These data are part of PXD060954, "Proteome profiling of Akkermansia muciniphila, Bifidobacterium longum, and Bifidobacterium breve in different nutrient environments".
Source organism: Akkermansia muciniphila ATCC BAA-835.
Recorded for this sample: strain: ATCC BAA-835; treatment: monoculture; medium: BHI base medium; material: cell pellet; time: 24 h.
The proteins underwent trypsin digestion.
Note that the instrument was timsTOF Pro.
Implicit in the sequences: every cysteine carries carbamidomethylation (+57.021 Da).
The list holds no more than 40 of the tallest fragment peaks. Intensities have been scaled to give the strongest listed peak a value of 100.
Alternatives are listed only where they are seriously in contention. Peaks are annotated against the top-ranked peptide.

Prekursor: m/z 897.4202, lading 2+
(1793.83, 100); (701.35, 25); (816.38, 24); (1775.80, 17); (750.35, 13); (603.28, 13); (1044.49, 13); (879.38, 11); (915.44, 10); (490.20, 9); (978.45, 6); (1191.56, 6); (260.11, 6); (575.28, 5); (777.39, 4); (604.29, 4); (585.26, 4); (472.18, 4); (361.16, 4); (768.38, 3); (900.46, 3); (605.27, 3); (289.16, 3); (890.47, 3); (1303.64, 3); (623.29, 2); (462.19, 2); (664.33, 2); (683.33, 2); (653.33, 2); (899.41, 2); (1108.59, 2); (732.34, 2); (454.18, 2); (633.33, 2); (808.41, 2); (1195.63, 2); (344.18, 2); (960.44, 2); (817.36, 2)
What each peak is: 289.16 = y(2) +NR | 701.35 = y(6) | 816.38 = y(7) +D | 915.44 = y(8) +V | 1044.49 = y(9) +E | 1191.56 = y(10) +F | 260.11 = b(2) +MQ | 361.16 = b(3) +T | 490.20 = b(4) +E | 603.28 = b(5) +L | 750.35 = b(6) +F | 879.38 = b(7) +E | 978.45 = b(8) +V | 1303.64 = b(11) +DPL | 472.18 = b(4)-H2O | 585.26 = b(5)-H2O | 732.34 = b(6)-H2O | 960.44 = b(8)-H2O | 575.28 = a(5) | 1793.83 = p
Possible sequences:
#1 MQTELFEVDPLSDNR - 0.99
Theoretical neutral mass: 1792.8302 Da | Mass error: -2.4 ppm | Share of listed intensity explained: 80% | Backbone bonds with an ion: 10 of 14 | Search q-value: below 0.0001 | From protein: Threonylcarbamoyl-AMP synthase (Amuc_0269, B2UMG3) | Taxon: Akkermansia muciniphila